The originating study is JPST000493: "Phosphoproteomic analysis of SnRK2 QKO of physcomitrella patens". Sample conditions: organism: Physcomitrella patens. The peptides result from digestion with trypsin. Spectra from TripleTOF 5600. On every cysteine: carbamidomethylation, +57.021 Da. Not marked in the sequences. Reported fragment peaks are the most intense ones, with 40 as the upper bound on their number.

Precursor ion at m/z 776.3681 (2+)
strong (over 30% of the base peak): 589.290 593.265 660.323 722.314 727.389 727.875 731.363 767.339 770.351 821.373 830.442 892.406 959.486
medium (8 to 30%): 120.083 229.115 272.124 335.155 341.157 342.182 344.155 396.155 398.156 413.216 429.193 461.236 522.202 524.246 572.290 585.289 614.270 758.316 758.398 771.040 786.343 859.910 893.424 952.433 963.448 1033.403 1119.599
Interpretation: STDFAAEVAAQTGGQV - 0.90
Calculated mass: 1550.7213 Da
Precursor mass error: +0.2 ppm
Share of listed intensity explained: 51%
Backbone bonds with an ion: 6 of 15
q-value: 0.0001
Order not fixed by the main ion series: S1-A6, T12-V16
Marked peaks: Imm-F at 120.083 | y2-NH3 at 229.115 | AAE internal at 272.124 | QTGG internal at 344.155 | y5 at 461.236 | y6 at 589.290 | b6 at 593.265 | y7 at 660.323 | y8 at 731.363 | b8 at 821.373 | y9 at 830.442 | b9 at 892.406 | y10 at 959.486 | b10 at 963.448